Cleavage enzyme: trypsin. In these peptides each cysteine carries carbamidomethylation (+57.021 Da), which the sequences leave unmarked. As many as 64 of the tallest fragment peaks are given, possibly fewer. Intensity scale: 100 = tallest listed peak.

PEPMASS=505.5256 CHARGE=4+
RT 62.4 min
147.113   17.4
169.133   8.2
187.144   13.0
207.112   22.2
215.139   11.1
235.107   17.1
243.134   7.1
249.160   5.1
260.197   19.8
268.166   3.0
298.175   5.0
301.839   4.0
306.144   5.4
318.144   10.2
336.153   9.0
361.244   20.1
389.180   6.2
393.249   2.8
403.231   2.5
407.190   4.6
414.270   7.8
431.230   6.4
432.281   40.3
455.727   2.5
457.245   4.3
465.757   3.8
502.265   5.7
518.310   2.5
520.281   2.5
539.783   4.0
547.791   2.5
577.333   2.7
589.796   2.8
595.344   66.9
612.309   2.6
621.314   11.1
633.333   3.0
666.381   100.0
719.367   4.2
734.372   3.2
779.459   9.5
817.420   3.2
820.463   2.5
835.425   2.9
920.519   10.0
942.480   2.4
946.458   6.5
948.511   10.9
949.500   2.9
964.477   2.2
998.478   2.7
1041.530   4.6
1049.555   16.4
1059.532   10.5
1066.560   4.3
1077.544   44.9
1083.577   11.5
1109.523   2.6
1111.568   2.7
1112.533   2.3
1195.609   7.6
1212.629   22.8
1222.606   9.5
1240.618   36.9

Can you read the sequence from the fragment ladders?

The uncharged mass of the precursor at m/z 505.5256 (4+) is 2018.073 Da.

y series, C-terminal residue first, counted from water plus a proton (19.018):
y1 147.113: +128.095 = K
y2 260.197: +113.084 = L/I
y3 361.244: +101.047 = T
y4 432.281: +71.037 = A
y5 595.344: +163.063 = Y
y6 666.381: +71.037 = A
y7 779.459: +113.078 = L/I
Taking the last y ion from MH+ leaves 1239.62 = a gap, not read here

b fragments, read from the N-terminus, starting with one proton (1.007):
b? 518.310: +517.303 = a gap, not read here
b? 633.333: +115.023 = D
b? 835.425: +202.092 = a gap that could be A + M, or T + T
b? 948.511: +113.086 = L/I
b? 1077.544: +129.033 = E
b? 1240.618: +163.074 = Y

The steps fix [gap 517.303]D[gap 202.092]LEYLAYATLK, where a mass stands for residues that they leave open. Leu and Ile weigh the same, so both are written L.

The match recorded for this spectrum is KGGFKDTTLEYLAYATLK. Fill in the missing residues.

517.303: KGGFK, 517.301 by calculation
202.092: TT, 202.095 by calculation
The peptide's calculated mass is 2018.072 Da.

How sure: very high, 99%
Interpreted peaks: 147.113 = y1 | 187.144 = int TL-CO | 207.112 = int AY-CO | 215.139 = int TL | 235.107 = int AY | 243.134 = int LE | 260.197 = y2 | 298.175 = y5++ | 306.144 = int AYA | 318.144 = int YAT-H2O | 336.153 = int YAT | 361.244 = y3 | 407.190 = int AYAT | 414.270 = y4-H2O | 432.281 = y4 | 465.757 = b9-H2O++ | 518.310 = b5 | 577.333 = y5-H2O | 595.344 = y5 | 633.333 = b6 | 666.381 = y6 | 779.459 = y7 | 817.420 = b8-H2O | 835.425 = b8 | 920.519 = a9 | 948.511 = b9 | 1049.555 = a10 | 1077.544 = b10 | 1212.629 = a11 | 1222.606 = b11-H2O | 1240.618 = b11